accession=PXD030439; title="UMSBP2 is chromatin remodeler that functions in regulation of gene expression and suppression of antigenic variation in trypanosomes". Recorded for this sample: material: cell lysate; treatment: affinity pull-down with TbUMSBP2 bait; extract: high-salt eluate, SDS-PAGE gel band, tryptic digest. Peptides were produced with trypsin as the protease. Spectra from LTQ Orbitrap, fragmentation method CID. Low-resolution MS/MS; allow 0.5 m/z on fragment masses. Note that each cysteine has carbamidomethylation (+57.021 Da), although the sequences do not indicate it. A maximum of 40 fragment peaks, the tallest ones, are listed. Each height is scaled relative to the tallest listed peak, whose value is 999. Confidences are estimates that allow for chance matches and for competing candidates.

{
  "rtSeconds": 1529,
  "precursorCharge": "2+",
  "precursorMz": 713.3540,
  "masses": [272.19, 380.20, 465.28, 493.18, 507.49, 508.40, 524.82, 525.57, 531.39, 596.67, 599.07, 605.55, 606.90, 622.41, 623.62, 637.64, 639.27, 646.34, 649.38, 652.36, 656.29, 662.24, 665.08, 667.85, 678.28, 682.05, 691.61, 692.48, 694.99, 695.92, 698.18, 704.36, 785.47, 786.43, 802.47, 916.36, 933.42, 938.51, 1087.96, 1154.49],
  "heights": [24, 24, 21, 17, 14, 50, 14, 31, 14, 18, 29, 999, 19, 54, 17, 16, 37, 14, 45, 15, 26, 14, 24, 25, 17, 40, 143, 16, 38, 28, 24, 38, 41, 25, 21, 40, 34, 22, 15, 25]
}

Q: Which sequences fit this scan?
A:
#1 TDYIMYNPRPR | 99%

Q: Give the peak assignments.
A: 272.19 y2; 525.57 y4; 639.27 y5; 802.47 y6; 933.42 y7; 605.55 y9++; 380.20 b3; 1154.49 b9; 508.40 y4-NH3; 622.41 y5-NH3; 785.47 y6-NH3; 916.36 y7-NH3; 465.28 a4; 704.36 precursor-H2O++; 786.43 y6-NH3 13C

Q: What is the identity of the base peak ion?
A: The m/z 605.55 peak is y9++, meaning the last 9 residues (YIMYNPRPR), charge 2+.

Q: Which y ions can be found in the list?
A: y2, y4, y5, y6, y7 and y9.